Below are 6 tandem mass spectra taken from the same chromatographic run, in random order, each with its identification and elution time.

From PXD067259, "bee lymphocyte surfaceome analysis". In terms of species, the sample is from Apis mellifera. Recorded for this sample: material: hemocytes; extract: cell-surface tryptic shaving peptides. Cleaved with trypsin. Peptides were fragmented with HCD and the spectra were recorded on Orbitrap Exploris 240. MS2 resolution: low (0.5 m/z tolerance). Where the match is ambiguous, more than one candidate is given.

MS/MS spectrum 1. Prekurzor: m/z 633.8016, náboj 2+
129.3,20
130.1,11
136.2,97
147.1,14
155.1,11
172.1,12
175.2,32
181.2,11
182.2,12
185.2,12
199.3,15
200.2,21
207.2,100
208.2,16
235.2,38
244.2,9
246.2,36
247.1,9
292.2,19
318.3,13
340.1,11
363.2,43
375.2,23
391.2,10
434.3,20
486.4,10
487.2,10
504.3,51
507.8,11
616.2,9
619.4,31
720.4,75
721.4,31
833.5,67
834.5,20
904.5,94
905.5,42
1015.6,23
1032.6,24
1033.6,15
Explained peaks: {"175.2": "y1 +R", "246.2": "y2 +A", "375.2": "y3 +E", "504.3": "y4 +E", "619.4": "y5 +D", "720.4": "y6 +T", "833.5": "y7 +L", "904.5": "y8 +A", "1032.6": "y9 +Q", "235.2": "b2 +AY", "363.2": "b3 +Q", "434.3": "b4 +A", "486.4": "y4-18", "1015.6": "y9-17", "507.8": "y9-18(2+)", "207.2": "a2", "136.2": "imm Y", "721.4": "y6 M+1", "834.5": "y7 M+1", "905.5": "y8 M+1", "1033.6": "y9 M+1"}
Candidates:
1. AYQALTDEEAR 0.99
Retention time: 12.1 min

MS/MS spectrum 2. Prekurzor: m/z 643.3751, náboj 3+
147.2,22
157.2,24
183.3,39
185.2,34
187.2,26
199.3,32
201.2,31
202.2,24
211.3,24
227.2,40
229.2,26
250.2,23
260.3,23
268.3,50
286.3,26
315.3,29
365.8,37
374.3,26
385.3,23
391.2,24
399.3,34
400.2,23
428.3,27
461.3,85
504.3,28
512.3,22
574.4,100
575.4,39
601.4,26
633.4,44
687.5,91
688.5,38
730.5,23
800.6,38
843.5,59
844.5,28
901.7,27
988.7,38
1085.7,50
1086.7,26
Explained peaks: {"147.2": "y1 +K", "260.3": "y2 +I", "374.3": "y3 +N", "461.3": "y4 +S", "574.4": "y5 +L", "687.5": "y6 +I", "800.6": "y7 +L", "901.7": "y8 +T", "988.7": "y9 +S", "1085.7": "y10 +P", "391.2": "b3 +FKD", "504.3": "b4 +I", "633.4": "b5 +E", "730.5": "b6 +P", "365.8": "b6(2+)", "843.5": "b7 +L", "575.4": "y5 M+1", "688.5": "y6 M+1", "844.5": "b7 M+1", "1086.7": "y10 M+1"}
Candidates:
1. FKDIEPLPSTLILSNIK 0.99
Retention time: 48.7 min

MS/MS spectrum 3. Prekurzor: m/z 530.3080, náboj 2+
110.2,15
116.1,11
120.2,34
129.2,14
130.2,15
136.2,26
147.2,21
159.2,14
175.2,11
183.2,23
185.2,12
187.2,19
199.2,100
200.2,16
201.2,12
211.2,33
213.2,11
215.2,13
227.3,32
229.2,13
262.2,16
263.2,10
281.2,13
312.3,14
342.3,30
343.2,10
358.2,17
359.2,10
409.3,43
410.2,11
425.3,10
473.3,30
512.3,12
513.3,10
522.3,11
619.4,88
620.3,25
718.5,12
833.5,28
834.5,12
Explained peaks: {"147.2": "y1 +K", "262.2": "y2 +D", "409.3": "y3 +F", "522.3": "y4 +L", "619.4": "y5 +P", "718.5": "y6 +V", "833.5": "y7 +D", "227.3": "b2 +LL", "342.3": "b3 +D", "129.2": "y1-18", "130.2": "y1-17", "199.2": "a2", "120.2": "imm F", "410.2": "y3 M+1", "620.3": "y5 M+1", "834.5": "y7 M+1"}
Candidates:
1. LLDVPLFDK 0.99
Retention time: 43.5 min

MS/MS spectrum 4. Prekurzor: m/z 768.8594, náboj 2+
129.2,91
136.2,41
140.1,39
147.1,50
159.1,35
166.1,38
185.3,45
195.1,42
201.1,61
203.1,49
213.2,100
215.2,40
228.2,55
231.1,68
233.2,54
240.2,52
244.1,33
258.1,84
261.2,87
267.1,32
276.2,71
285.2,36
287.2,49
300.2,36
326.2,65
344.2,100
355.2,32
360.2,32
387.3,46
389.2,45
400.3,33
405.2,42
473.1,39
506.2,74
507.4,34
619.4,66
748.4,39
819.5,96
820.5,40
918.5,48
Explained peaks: {"147.1": "y1 +K", "276.2": "y2 +E", "405.2": "y3 +E", "506.2": "y4 +T", "619.4": "y5 +L", "748.4": "y6 +E", "819.5": "y7 +A", "918.5": "y8 +V", "231.1": "b2 +ET", "213.2": "b2-18", "203.1": "a2", "507.4": "y4 M+1", "820.5": "y7 M+1"}
Candidates:
1. ETMEQVAELTEEK 0.99
Retention time: 28.1 min

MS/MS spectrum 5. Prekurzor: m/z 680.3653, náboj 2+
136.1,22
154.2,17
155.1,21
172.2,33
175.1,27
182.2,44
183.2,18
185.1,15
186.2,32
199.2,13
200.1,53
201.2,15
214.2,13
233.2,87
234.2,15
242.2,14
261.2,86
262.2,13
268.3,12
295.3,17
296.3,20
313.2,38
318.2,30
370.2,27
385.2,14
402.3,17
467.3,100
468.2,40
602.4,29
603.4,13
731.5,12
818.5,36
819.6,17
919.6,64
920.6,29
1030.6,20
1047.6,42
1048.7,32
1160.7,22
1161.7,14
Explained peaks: {"175.1": "y1 +R", "402.3": "y3 +NL", "602.4": "y5 +TV", "731.5": "y6 +E", "818.5": "y7 +S", "919.6": "y8 +T", "1047.6": "y9 +Q", "1160.7": "y10 +I", "200.1": "b2 +QA", "313.2": "b3 +I", "385.2": "y3-17", "1030.6": "y9-17", "182.2": "b2-18", "295.3": "b3-18", "296.3": "b3-17", "172.2": "a2", "603.4": "y5 M+1", "819.6": "y7 M+1", "920.6": "y8 M+1", "1048.7": "y9 M+1", "1161.7": "y10 M+1"}
Candidates:
1. QAIQTSETVNLR 0.99
Retention time: 17.6 min

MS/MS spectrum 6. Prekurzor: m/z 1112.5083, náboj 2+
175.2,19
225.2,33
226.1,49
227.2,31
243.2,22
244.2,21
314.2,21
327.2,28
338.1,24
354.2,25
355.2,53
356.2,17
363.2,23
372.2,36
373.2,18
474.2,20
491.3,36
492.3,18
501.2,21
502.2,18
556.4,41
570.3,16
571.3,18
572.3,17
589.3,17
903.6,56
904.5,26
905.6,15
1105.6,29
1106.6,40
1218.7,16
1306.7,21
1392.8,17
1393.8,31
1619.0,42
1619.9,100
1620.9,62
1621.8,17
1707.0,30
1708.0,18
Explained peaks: {"175.2": "y1 +R", "363.2": "y3 +TS", "491.3": "y4 +Q", "903.6": "y8", "1105.6": "y10 +SD", "1218.7": "y11 +L", "1619.0": "y15", "243.2": "b2 +QN", "372.2": "b3 +E", "474.2": "y4-17", "225.2": "b2-18", "226.1": "b2-17", "354.2": "b3-18", "355.2": "b3-17", "501.2": "b4-18", "589.3": "b5-17", "1392.8": "y13 or b13", "356.2": "b3-17 M+1", "904.5": "y8 M+1"}
Candidates:
1. QNEFSPESSLSDANNIQTSR 0.99
Retention time: 27.3 min